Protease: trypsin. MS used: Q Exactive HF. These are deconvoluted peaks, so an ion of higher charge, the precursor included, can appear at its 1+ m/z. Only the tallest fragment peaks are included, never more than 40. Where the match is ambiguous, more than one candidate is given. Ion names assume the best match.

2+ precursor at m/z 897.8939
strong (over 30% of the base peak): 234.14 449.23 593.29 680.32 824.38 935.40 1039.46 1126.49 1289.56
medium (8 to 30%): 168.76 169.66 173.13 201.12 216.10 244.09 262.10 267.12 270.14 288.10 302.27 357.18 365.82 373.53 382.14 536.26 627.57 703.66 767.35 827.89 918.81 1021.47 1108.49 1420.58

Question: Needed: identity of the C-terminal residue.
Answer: Lysine, K.

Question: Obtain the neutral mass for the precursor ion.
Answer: 1793.773 Da; that is (m/z − 1.00728) times 2.

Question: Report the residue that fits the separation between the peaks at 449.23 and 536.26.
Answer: Difference 87.03, in line with serine (S) (residue mass 87.03).

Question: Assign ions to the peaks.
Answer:
  234.14 y2
  449.23 y4
  536.26 y5
  593.29 y6
  680.32 y7
  767.35 y8
  824.38 y9
  1039.46 y11
  1126.49 y12
  1289.56 y13
  1420.58 y14
  201.12 b2
  935.40 y10-NH3
  1108.49 y12-H2O
  270.14 b3-H2O
  357.18 b4-H2O
  173.13 a2
  216.10 SQ internal
  382.14 SMY internal

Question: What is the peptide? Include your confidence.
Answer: LSSSMYSSQGSSGSSQSK (0.99)

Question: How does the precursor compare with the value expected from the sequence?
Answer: The deviation from the calculated m/z of 897.8942 is -0.3 ppm.

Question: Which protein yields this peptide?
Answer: Mediator of RNA polymerase II transcription subunit 1 (MED1, Q15648), residues 1127 to 1144.